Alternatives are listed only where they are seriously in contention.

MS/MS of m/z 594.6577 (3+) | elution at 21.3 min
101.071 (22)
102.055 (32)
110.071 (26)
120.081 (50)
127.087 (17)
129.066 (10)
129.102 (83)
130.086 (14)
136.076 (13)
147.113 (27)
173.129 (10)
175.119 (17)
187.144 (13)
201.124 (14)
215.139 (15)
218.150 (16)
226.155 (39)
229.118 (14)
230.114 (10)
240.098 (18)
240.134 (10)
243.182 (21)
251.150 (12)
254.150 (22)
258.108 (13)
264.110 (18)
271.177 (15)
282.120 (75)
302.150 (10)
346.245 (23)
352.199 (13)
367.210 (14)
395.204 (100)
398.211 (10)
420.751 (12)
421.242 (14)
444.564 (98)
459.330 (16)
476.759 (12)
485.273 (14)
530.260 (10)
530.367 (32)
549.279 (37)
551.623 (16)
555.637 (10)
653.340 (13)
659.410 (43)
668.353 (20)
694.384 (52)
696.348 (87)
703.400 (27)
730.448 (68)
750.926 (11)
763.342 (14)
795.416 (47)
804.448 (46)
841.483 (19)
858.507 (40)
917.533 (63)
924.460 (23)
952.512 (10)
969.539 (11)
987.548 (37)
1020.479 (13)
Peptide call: [Carbamyl]-THLPGFVEQAEALKAK, probability 99%
Molecular formula: C80H128N22O24 | Calculated monoisotopic mass: 1780.9472 Da | Mass error: +2.3 ppm | Matched intensity: 69% | Cleavages seen: 13 of 15 | Protein match: Peroxiredoxin-5, mitochondrial (PRDX5, P30044) | Species: Homo sapiens | Neutral mass: 1780.951 Da | Order not shown by the fragments: T1-H2, P4-G5
Assignments: 395.204 (b(3)) | 696.348 (b(6)) | 129.102 (y(1)-H2O) | 282.120 (b(2)) | 730.448 (y(7)) | 694.384 (y(13)(2+)) | 120.081 (F immonium) | 795.416 (b(7)) | 659.410 (y(6)) | 858.507 (y(8)) | 549.279 (b(5)) | 987.548 (y(9)) | 102.055 (E immonium) | 530.367 (y(5)) | 147.113 (y(1)) | 110.071 (H immonium) | 924.460 (b(8)) | 346.245 (y(3)) | 101.071 (Q immonium) | 668.353 (a(6)) | 841.483 (y(8)-NH3) | 240.098 (int EQ-H2O) | 264.110 (b(2)-H2O) | 459.330 (y(4)) | 218.150 (y(2)) | 485.273 (y(9)-H2O(2+)) | 229.118 (int VE) | 421.242 (y(8)-NH3(2+)) | 201.124 (y(2)-NH3) | 130.086 (y(1)-NH3) | 367.210 (a(3)) | 258.108 (int EQ) | 420.751 (y(8)-H2O(2+)) | 251.150 (int HL) | 750.926 (y(14)(2+)) | 969.539 (y(9)-H2O) | 530.260 (int PGFVE) | 302.150 (int PGF) | 398.211 (b(7)(2+)) | 230.114 (int EQ-CO)

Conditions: The sample is from Homo sapiens. Enzyme used for proteolysis: trypsin. The technique used to fragment the peptides was HCD.